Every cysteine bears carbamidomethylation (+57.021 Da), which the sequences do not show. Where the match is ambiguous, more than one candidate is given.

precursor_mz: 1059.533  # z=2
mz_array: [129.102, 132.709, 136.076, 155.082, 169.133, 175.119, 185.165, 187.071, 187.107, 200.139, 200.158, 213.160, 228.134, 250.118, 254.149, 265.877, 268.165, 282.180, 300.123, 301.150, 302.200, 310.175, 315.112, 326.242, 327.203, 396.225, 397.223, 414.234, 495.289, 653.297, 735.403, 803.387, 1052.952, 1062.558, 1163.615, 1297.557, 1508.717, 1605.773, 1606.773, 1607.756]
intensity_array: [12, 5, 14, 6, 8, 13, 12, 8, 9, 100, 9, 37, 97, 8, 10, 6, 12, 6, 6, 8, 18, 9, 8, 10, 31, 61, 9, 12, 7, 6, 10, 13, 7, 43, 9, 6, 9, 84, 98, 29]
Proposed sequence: NIVSVPGCQTPTELVNAYR (confident, 99%)
Mods: only the fixed ones; Matched intensity: 79%; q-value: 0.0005; Organism: Phaeodactylum tricornutum; Measured neutral mass: 2117.051 Da; Order taken from the database: N1-I2, G7-Q9, P11-Y18
Ion assignments: immonium Y = 136.076 | int. PG = 155.082 | y1 = 175.119 | int. IV-28 = 185.165 | int. VS = 187.107 | a2 = 200.139 | int. IV = 213.160 | b2 = 228.134 | int. VPG = 254.149 | b3-17 = 310.175 | int. PGC = 315.112 | b3 = 327.203 | b4-18 = 396.225 | b4 = 414.234 | b5-18 = 495.289 | y14^2+ = 803.387 | y9 = 1062.558 | y10 = 1163.615 | y13 = 1508.717 | y14 = 1605.773 | y14 isotope = 1606.773

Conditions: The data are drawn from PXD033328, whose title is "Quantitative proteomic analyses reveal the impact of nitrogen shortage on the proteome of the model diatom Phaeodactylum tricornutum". This one is from Phaeodactylum tricornutum. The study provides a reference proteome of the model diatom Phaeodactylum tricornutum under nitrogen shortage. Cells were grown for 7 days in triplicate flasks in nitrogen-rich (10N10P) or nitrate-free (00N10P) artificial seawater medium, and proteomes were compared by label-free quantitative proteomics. The protease used was trypsin. Which instrument and fragmentation? Q Exactive HF and HCD.